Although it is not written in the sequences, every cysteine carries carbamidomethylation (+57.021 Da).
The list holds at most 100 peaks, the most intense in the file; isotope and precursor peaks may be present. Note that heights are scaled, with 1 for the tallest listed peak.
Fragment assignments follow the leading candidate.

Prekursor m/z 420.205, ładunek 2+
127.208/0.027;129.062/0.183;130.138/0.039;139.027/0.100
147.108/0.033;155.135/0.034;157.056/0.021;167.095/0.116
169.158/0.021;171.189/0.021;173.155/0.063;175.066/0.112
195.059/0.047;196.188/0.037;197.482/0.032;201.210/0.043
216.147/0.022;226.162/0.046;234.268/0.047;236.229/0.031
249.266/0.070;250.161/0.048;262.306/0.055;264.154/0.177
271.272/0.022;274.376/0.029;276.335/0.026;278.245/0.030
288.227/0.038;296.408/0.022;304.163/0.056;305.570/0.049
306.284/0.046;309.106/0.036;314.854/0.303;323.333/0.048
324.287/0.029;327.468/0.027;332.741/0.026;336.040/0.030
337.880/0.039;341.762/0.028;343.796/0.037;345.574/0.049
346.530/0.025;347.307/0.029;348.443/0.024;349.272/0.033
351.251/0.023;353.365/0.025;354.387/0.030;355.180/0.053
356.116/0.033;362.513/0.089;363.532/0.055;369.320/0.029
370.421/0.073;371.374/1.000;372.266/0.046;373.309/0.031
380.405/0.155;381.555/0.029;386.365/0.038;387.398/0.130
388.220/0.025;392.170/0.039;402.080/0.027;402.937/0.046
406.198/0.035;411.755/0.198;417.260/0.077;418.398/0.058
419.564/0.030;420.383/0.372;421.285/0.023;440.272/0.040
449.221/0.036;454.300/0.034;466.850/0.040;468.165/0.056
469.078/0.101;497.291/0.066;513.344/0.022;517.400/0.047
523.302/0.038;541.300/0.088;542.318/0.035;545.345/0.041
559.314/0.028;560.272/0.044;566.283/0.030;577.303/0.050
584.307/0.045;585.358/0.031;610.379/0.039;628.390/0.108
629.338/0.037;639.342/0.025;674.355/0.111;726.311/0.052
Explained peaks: -
Rank 1: no confident match
Neutral mass: 838.395 Da

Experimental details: The sample comes from Homo sapiens. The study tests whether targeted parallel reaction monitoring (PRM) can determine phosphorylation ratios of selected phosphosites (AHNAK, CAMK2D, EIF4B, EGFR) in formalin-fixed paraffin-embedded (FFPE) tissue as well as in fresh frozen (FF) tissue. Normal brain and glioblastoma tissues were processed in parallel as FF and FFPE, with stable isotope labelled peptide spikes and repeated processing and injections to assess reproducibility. Experimental condition: material: fresh frozen brain tissue; clinical group: normal brain. The instrument in this experiment was Orbitrap Fusion Lumos.